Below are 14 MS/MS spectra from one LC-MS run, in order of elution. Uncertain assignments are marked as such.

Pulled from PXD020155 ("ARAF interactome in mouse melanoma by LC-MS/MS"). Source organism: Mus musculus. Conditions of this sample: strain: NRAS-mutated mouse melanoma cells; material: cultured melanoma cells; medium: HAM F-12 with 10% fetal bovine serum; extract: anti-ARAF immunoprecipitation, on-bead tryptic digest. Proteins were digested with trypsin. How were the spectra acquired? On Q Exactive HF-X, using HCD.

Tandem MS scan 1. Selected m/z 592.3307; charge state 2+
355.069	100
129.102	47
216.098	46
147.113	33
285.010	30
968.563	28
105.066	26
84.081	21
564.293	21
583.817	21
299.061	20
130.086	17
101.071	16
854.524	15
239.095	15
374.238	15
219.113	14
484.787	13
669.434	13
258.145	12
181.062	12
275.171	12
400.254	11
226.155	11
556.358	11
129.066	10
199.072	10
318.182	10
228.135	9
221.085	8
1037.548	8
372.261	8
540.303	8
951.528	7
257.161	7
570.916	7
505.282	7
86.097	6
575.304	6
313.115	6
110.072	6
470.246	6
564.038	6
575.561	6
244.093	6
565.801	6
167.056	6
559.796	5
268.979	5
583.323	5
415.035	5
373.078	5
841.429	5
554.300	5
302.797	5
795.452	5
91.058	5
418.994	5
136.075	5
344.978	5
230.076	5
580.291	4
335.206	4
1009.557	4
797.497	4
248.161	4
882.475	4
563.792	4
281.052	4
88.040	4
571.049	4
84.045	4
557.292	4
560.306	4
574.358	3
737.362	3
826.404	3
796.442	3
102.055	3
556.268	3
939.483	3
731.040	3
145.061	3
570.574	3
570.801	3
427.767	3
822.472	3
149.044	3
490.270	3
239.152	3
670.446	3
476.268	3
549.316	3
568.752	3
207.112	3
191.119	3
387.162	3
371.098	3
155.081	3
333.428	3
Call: SQNGQLRGPVK (99%)
Elemental formula: C49H86N18O16
Calculated mass: 1182.6469 Da
Precursor mass error: -0.1 ppm
Bonds covered: 8 of 10
Measured neutral mass: 1182.647 Da
Specificity: one end was not made by the enzyme
Peak annotations:
ion	m/z
y1	147.113
y4	400.254
y5	556.358
y6	669.434
y7	797.497
y8	854.524
y8²⁺	427.767
y9	968.563
y9²⁺	484.787
b2	216.098
b4	387.162
b8	841.429
b10	1037.548
y1-H2O	129.102
y1-NH3	130.086
y9-NH3	951.528
y9-NH3²⁺	476.268
y10-NH3²⁺	540.303
b2-NH3	199.072
b3-NH3	313.115
a10	1009.557
prec-H2O²⁺	583.323
prec-NH3²⁺	583.817
immonium Q-NH3	84.045
immonium K-NH3	84.081
immonium L/I	86.097
immonium Q	101.071

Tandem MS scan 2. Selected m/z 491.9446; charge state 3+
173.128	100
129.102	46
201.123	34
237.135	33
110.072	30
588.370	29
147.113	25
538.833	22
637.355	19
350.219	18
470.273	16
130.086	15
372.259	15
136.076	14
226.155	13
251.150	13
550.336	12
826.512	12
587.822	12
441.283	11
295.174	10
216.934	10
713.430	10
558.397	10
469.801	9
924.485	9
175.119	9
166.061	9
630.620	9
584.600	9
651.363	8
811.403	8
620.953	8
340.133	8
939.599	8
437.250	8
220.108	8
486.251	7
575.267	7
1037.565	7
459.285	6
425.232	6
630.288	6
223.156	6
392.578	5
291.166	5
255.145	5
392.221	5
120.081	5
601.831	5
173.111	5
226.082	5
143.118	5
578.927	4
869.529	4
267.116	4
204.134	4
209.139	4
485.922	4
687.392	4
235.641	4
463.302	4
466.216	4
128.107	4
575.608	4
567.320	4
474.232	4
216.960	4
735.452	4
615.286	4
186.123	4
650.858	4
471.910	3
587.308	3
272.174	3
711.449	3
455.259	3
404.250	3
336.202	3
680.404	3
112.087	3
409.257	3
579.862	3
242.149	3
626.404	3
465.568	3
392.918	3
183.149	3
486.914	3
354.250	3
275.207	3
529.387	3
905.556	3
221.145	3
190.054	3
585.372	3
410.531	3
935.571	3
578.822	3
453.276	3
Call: TVVHLLSGKS[+79.9663]PKK (95%)
Elemental formula: C63H113N18O20P
Calculated mass: 1472.8116 Da
Precursor mass error: +0.2 ppm
Bonds covered: 9 of 12
Measured neutral mass: 1472.812 Da
Peak annotations:
ion	m/z
y1	147.113
y2	275.207
y3	372.259
y7	811.403
y8	924.485
y9	1037.565
y10²⁺	587.822
y11²⁺	637.355
b2	201.123
b4	437.250
b5	550.336
b9	935.571
y1-H2O	129.102
y1-NH3	130.086
y3-H2O	354.250
y4-H3PO4	441.283
y4-H3PO4²⁺	221.145
y6-H3PO4	626.404
y7-H3PO4	713.430
y8-H3PO4	826.512
y9-H3PO4	939.599
y10-H3PO4²⁺	538.833
y10-H2O²⁺	578.822
y11-H3PO4²⁺	588.370
a2	173.128
a4	409.257
prec-H3PO4³⁺	459.285
int(GK)	186.123
int(VH-CO)	209.139
int(HL-CO)	223.156
int(PK)	226.155
int(VH)	237.135
int(HL)	251.150
int(VVH)	336.202
int(VHL)	350.219
int(VHLL)	463.302
immonium H	110.072

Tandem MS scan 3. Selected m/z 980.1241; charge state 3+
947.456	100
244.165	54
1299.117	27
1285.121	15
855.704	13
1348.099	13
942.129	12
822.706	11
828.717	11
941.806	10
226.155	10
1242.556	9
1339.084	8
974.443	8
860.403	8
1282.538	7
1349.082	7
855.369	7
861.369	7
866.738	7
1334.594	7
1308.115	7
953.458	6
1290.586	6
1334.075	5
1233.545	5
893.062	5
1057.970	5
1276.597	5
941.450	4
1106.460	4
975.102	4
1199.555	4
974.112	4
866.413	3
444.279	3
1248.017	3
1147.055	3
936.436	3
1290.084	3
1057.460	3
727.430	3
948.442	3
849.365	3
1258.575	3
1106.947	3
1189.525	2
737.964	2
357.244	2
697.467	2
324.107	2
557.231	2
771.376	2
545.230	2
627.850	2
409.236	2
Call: RS[+79.9663]VSHGSNHAQNAEEQRNEPSVSIPK (55%); alternatively RSVS[+79.9663]HGSNHAQNAEEQRNEPSVSIPK (10%); alternatively RSVSHGS[+79.9663]NHAQNAEEQRNEPSVSIPK (5%); alternatively none of these (30%)
Measured neutral mass: 2937.350 Da
Peak annotations (first sequence):
ion	m/z
y2	244.165
y3	357.244
y4	444.279
y7	727.430
y11²⁺	627.850
y23²⁺	1258.575
y24²⁺	1308.115
b2	324.107
b10²⁺	557.231
b19²⁺	1106.460
b22²⁺	1248.017
b24²⁺	1348.099
y2-H2O	226.155
b19-H3PO4²⁺	1057.460
b21-H2O²⁺	1189.525
b23-H3PO4²⁺	1242.556
b23-H2O²⁺	1282.538
b24-H3PO4²⁺	1299.117
b24-H2O²⁺	1339.084
prec-H3PO4³⁺	947.456
prec-H2O³⁺	974.112
prec-NH3³⁺	974.443
b19-H3PO4²⁺ 13C	1057.970

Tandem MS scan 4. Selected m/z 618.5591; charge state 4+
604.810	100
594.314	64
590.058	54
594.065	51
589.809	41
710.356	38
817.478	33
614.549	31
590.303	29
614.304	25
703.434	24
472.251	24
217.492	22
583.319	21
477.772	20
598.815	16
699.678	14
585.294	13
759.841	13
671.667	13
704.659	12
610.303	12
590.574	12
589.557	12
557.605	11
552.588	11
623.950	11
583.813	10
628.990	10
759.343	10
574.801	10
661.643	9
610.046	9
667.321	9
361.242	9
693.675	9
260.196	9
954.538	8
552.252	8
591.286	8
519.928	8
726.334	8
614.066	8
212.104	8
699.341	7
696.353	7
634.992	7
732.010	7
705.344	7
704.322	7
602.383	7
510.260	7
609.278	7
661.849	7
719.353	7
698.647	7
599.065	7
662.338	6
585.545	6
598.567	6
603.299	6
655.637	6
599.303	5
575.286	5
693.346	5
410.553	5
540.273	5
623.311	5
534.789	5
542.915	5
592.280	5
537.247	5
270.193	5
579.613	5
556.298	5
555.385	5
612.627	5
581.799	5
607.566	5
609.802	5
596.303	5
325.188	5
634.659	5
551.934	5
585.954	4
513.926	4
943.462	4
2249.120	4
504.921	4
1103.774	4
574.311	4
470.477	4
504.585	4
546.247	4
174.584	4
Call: LRSDSHSRSLS[+79.9663]PNHNTLQTLK (60%); alternatively LRSDSHSRS[+79.9663]LSPNHNTLQTLK (15%); alternatively LRSDSHS[+79.9663]RSLSPNHNTLQTLK (15%); alternatively LRSDS[+79.9663]HSRSLSPNHNTLQTLK (10%)
Measured neutral mass: 2470.207 Da
Peak annotations (first sequence):
ion	m/z
y2	260.196
y3	361.242
y5	602.383
y6	703.434
y7	817.478
y8	954.538
y8²⁺	477.772
y9²⁺	534.789
y10²⁺	583.319
y17³⁺	667.321
b2	270.193
b4	472.251
b6	696.353
b13²⁺	759.343
b14³⁺	552.252
b16³⁺	623.950
b17³⁺	661.643
b18³⁺	704.322
y10-H2O²⁺	574.311
y10-NH3²⁺	574.801
b11-H3PO4²⁺	604.810
b13-H3PO4²⁺	710.356
prec-H3PO4⁴⁺	594.065
prec-H2O⁴⁺	614.066
prec-NH3⁴⁺	614.304
int(PN)	212.104
b14³⁺ 13C	552.588
prec-H3PO4⁴⁺ 13C	594.314
prec-NH3⁴⁺ 13C	614.549
b18³⁺ 13C	704.659
b13²⁺ 13C	759.841

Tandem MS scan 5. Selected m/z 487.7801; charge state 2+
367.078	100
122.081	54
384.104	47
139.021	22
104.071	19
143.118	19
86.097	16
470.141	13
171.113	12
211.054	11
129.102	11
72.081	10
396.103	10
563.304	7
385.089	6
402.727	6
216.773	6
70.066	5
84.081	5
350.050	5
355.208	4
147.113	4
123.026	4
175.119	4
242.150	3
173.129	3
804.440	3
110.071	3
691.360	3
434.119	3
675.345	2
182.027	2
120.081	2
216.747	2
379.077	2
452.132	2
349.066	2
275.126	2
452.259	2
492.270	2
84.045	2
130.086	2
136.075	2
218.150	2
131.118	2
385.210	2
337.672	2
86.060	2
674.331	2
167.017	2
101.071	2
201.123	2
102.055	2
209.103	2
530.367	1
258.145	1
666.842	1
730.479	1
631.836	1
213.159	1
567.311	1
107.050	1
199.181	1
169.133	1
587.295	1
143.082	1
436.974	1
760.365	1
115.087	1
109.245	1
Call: AVLQAHHAK (99%)
Elemental formula: C43H71N15O11
Calculated mass: 973.5457 Da
Precursor mass error: -0.1 ppm
Bonds covered: 8 of 8
Measured neutral mass: 973.546 Da
Specificity: one end was not made by the enzyme
Peak annotations:
ion	m/z
y1	147.113
y2	218.150
y3	355.208
y4	492.270
y5	563.304
y6	691.360
y7	804.440
y7²⁺	402.727
y8²⁺	452.259
b2	171.113
y1-H2O	129.102
y1-NH3	130.086
y2-NH3	201.123
y6-NH3	674.331
y6-NH3²⁺	337.672
a2	143.118
immonium V	72.081
immonium Q-NH3	84.045
immonium K-NH3	84.081
immonium L/I	86.097
immonium Q	101.071
immonium H	110.071

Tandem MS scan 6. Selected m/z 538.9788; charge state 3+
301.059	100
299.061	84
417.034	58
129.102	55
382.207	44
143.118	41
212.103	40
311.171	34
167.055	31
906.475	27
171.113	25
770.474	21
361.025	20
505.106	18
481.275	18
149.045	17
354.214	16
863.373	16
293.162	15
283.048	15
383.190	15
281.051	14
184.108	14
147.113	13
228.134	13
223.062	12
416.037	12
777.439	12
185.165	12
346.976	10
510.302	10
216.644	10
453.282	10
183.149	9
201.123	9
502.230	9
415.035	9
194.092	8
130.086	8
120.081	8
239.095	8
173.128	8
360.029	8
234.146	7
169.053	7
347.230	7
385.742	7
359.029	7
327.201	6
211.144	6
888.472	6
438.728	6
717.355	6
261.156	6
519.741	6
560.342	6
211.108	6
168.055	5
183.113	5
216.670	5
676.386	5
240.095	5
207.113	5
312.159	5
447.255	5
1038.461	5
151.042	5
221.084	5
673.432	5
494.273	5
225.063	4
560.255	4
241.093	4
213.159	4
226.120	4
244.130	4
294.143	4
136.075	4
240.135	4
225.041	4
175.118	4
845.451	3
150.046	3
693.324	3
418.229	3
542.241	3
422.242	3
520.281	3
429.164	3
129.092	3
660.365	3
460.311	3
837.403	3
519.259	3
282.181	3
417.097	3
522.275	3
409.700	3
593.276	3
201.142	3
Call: KEFNPTKPLLSVNK (90%)
Elemental formula: C74H123N19O21
Calculated mass: 1613.9141 Da
Precursor mass error: +0.3 ppm
Bonds covered: 8 of 13
Measured neutral mass: 1613.915 Da
Specificity: one end was not made by the enzyme
Peak annotations:
ion	m/z
y1	147.113
y2	261.156
y4	447.255
y5	560.342
y6	673.432
y7	770.474
y7²⁺	385.742
b4	519.259
b6	717.355
b7	845.451
y1-H2O	129.102
y1-NH3	130.086
y2-NH3	244.130
b2-H2O	240.135
b4-NH3	502.230
immonium F	120.081

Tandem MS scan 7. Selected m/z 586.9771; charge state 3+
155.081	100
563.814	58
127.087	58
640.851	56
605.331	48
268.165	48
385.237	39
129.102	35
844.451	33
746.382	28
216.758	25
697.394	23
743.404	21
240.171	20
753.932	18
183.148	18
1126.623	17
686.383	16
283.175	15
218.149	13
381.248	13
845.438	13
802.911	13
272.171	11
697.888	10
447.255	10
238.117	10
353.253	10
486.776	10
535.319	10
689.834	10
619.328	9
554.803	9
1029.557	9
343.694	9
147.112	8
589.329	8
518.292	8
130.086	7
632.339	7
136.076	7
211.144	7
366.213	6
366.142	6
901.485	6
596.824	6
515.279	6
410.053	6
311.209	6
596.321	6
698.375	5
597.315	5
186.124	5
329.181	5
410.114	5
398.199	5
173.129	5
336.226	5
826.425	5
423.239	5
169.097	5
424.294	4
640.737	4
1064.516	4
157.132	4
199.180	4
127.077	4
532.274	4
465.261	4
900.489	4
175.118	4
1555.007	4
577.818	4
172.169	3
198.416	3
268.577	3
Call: GPILAT[+79.9663]PGKTGPAATQAK (99%)
Elemental formula: C74H128N21O26P
Calculated mass: 1757.9077 Da
Precursor mass error: +1.0 ppm
Bonds covered: 14 of 17
Measured neutral mass: 1757.909 Da
Peak annotations:
ion	m/z
y1	147.112
y2	218.149
y4	447.255
y5	518.292
y6	589.329
y7	686.383
y7²⁺	343.694
y8	743.404
y9	844.451
y10²⁺	486.776
y11	1029.557
y12	1126.623
y12²⁺	563.814
y14²⁺	689.834
y15²⁺	746.382
b2	155.081
b3	268.165
b4	381.248
y1-H2O	129.102
y1-NH3	130.086
y3-NH3	329.181
y12-H2O²⁺	554.803
y13-H3PO4²⁺	605.331
y14-H3PO4²⁺	640.851
y15-H3PO4²⁺	697.394
y16-H3PO4²⁺	753.932
b6-H3PO4	535.319
a2	127.087
a3	240.171
a4	353.253
int(PA)	169.097
int(PI-CO)	183.148
int(GK)	186.124
int(PI)	211.144
int(PGK)	283.175
int(LAT[+79.9663])	366.142

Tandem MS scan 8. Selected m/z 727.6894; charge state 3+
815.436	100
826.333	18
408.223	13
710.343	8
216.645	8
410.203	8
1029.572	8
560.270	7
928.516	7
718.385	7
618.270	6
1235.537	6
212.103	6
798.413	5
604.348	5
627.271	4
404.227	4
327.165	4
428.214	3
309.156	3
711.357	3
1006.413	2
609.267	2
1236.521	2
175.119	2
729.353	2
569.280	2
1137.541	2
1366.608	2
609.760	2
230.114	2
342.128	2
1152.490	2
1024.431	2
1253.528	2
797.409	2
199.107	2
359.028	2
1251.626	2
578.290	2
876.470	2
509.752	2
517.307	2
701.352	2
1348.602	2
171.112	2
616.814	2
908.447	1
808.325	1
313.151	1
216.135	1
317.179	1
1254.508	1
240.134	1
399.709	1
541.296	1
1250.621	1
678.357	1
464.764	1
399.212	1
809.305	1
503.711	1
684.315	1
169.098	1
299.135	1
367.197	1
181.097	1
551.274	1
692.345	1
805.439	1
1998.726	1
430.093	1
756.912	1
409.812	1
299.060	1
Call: KSTSSS[+79.9663]PAPTQTLPNSITQR (60%); alternatively KSTSS[+79.9663]SPAPTQTLPNSITQR (20%); alternatively KSTS[+79.9663]SSPAPTQTLPNSITQR (15%)
Measured neutral mass: 2180.046 Da
Peak annotations (first sequence):
ion	m/z
y1	175.119
y3	404.227
y4	517.307
y5	604.348
y6	718.385
y7	815.436
y7²⁺	408.223
y8	928.516
y8²⁺	464.764
y9	1029.572
y12²⁺	678.357
b2	216.135
b3	317.179
b8	826.333
b10	1024.431
b11	1152.490
b12	1253.528
b12²⁺	627.271
b13	1366.608
y6-NH3	701.352
y7-NH3	798.413
y7-H2O²⁺	399.212
y7-NH3²⁺	399.709
b2-NH3	199.107
b6-H3PO4	560.270
b8-H2O	808.325
b8-NH3	809.305
b10-H2O	1006.413
b10-H2O²⁺	503.711
b12-H2O	1235.537
b12-NH3	1236.521
b12-H3PO4²⁺	578.290
b12-H2O²⁺	618.270
b13-H2O	1348.602
int(PA)	169.098
int(PN)	212.103
int(TQ)	230.114
int(PNS)	299.135
int(PTQ-H2O)	309.156
int(PTQ)	327.165
int(PAPT)	367.197
int(PTQT)	428.214
int(PTQTL)	541.296

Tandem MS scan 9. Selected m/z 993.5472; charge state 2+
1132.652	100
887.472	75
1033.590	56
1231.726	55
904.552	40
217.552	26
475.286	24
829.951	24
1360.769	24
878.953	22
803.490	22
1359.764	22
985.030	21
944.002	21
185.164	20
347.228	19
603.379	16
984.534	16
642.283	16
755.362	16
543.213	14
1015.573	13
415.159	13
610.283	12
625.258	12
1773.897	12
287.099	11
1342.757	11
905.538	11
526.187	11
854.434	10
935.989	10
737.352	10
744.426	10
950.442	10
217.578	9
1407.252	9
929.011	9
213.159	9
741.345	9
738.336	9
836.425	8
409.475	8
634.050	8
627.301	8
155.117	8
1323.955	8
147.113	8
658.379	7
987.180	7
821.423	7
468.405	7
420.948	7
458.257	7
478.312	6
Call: VLN[+0.9840]GNQQVVETSLKQTVK (98%)
Elemental formula: C85H148N24O30
Calculated mass: 1985.0793 Da
Precursor mass error: +0.3 ppm
Bonds covered: 14 of 17
Measured neutral mass: 1985.080 Da
Peak annotations:
ion	m/z
y1	147.113
y3	347.228
y4	475.286
y5	603.379
y7	803.490
y8	904.552
y9	1033.590
y10	1132.652
y11	1231.726
y12	1359.764
y13²⁺	744.426
y15²⁺	829.951
y16²⁺	887.472
y17²⁺	944.002
b2	213.159
b6	627.301
b7	755.362
b8	854.434
y4-NH3	458.257
y9-H2O	1015.573
y12-NH3	1342.757
y16-NH3²⁺	878.953
b6-NH3	610.283
b7-H2O	737.352
b7-NH3	738.336
b8-H2O	836.425
a2	185.164
prec-H2O²⁺	984.534
prec-NH3²⁺	985.030
int(N[+0.9840]GN)	287.099
int(N[+0.9840]GNQ)	415.159
y12 13C	1360.769

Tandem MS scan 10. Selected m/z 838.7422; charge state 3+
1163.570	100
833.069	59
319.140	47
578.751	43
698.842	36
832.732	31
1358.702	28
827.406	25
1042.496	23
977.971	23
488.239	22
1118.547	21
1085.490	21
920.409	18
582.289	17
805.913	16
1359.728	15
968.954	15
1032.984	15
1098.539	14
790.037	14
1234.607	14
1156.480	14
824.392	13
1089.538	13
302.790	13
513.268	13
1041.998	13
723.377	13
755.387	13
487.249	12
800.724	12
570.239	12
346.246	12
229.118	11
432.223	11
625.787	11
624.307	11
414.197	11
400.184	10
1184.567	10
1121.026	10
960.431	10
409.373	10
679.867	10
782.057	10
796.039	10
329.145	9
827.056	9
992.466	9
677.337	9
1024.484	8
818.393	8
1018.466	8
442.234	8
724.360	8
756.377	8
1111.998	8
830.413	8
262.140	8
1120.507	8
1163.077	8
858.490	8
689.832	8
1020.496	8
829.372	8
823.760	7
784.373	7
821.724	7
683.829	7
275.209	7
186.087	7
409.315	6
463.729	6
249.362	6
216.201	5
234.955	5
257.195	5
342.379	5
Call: NGFIQSLKDDPSQSTNVLGEAKK with a calcium ion in place of two protons (+37.947 Da); the site is not settled (40%); alternatively none of these (60%)
Measured neutral mass: 2513.205 Da
Peak annotations:
ion	m/z
y2	275.209
y3	346.246
y8	858.490
y13	1358.702
y13²⁺	679.867
y18²⁺	977.971
y19²⁺	1041.998
y20²⁺	1098.539
y22³⁺	800.724
b3	319.140
b4	432.223
b10	1156.480
b10²⁺	578.751
b21²⁺	1120.507
b22²⁺	1184.567
y2-H2O	257.195
y18-H2O²⁺	968.954
y19-H2O²⁺	1032.984
y20-H2O²⁺	1089.538
y21-H2O²⁺	1163.077
y21-NH3²⁺	1163.570
b10-NH3²⁺	570.239
b21-NH3²⁺	1111.998
prec-H2O³⁺	832.732
prec-NH3³⁺	833.069
int(PSQS)	400.184
y19²⁺ 13C	1042.496

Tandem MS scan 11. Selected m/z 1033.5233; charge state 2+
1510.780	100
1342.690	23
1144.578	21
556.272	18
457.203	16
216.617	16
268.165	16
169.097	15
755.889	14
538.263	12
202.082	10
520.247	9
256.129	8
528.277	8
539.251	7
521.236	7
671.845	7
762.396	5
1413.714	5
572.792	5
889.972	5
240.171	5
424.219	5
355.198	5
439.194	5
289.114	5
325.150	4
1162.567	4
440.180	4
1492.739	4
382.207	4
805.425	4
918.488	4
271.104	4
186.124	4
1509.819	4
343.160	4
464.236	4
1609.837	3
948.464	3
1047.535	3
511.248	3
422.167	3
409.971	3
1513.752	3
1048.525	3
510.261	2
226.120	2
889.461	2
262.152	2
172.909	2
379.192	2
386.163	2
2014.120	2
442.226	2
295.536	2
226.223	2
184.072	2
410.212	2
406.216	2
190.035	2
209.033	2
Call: NSSPAVPAPTPEGVQAVN[+0.9840]TTK (90%)
Elemental formula: C88H144N24O33
Calculated mass: 2065.0328 Da
Precursor mass error: -0.3 ppm
Bonds covered: 12 of 20
Measured neutral mass: 2065.032 Da
Peak annotations:
ion	m/z
y4	464.236
y7	762.396
y9	918.488
y10	1047.535
y11	1144.578
y11²⁺	572.792
y13	1342.690
y13²⁺	671.845
y14	1413.714
y15	1510.780
y15²⁺	755.889
y16	1609.837
y16²⁺	805.425
y18²⁺	889.461
b2	202.082
b3	289.114
b4	386.163
b5	457.203
b6	556.272
b2-H2O	184.072
b3-H2O	271.104
b5-H2O	439.194
b5-NH3	440.180
b6-H2O	538.263
b6-NH3	539.251
a6	528.277
int(PA)	169.097
int(SPA)	256.129
int(PAV)	268.165
int(SSPA)	343.160
int(SPAV)	355.198
int(PEGVQ)	511.248

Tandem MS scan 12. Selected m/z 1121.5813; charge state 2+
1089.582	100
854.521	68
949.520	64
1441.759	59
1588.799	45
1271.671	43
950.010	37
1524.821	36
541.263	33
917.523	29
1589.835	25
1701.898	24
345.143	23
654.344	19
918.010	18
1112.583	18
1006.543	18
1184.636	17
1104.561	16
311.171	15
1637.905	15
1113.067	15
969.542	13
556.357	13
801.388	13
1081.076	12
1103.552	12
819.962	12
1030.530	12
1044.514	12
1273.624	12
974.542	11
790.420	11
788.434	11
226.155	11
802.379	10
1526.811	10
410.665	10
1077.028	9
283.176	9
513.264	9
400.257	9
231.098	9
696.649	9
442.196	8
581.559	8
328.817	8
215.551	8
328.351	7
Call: TENPVIM[+15.9949]GLSSQN[+0.9840]GQLRGPVK (99%)
Elemental formula: C94H160N28O33S
Calculated mass: 2241.1423 Da
Precursor mass error: +2.5 ppm
Bonds covered: 12 of 20
Measured neutral mass: 2241.148 Da
Peak annotations:
ion	m/z
y4	400.257
y5	556.357
y8	854.521
y9	969.542
y11	1184.636
y12	1271.671
y14	1441.759
y15	1588.799
y16	1701.898
y18²⁺	949.520
y19²⁺	1006.543
b2	231.098
b3	345.143
b4	442.196
b5	541.263
b6	654.344
b7	801.388
b12	1273.624
y15-CH4SO	1524.821
y16-CH4SO	1637.905
y19-CH4SO²⁺	974.542
a5	513.264
prec-CH4SO²⁺	1089.582
prec-H2O²⁺	1112.583
prec-NH3²⁺	1113.067
int(NPV)	311.171

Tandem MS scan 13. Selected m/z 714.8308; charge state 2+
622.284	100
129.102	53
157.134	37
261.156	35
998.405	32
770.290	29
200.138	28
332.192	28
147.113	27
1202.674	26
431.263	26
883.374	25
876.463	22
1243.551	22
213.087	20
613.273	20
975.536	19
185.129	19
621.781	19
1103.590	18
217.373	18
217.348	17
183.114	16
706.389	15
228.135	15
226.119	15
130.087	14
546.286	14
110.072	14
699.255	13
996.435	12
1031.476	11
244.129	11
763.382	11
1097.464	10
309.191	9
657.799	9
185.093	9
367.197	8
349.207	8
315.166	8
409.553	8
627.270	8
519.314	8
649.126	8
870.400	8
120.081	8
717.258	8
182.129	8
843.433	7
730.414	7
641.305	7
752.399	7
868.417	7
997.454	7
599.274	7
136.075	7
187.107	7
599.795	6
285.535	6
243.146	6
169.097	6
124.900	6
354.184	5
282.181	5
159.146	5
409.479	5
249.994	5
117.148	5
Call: LAPDYDALDVANK with an aluminium ion in place of three protons (+23.958 Da); the site is not settled (90%)
Measured neutral mass: 1427.647 Da
Peak annotations:
ion	m/z
y1	147.113
y2	261.156
y3	332.192
y4	431.263
y5	546.286
y7	730.414
b2	185.129
b3	282.181
b6	699.255
b7	770.290
b8	883.374
b9	998.405
b10	1097.464
y1-H2O	129.102
y1-NH3	130.087
y2-H2O	243.146
y2-NH3	244.129
y3-NH3	315.166
a2	157.134
immonium Y	136.075

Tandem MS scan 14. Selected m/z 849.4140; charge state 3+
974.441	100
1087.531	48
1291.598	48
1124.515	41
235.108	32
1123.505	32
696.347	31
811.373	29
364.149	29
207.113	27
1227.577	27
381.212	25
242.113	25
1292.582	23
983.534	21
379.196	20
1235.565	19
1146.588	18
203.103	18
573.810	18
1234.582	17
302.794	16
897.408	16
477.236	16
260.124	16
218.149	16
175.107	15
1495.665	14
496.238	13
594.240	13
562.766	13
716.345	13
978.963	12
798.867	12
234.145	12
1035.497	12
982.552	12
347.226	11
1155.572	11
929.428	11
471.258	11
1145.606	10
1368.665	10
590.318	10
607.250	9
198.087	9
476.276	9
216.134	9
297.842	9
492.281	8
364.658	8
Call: YAELLVSQGVVNQPEYEEEISK and a sodium ion in place of a proton (+21.982 Da), position not fixed by the fragments (40%); alternatively none of these (60%)
Measured neutral mass: 2545.220 Da
Peak annotations:
ion	m/z
y2	234.145
y3	347.226
y4	476.276
y7	897.408
y16²⁺	929.428
y17²⁺	978.963
y18²⁺	1035.497
b2	235.108
b3	364.149
b4	477.236
b5	590.318
y2-H2O	216.134
y6-H2O	716.345
a2	207.113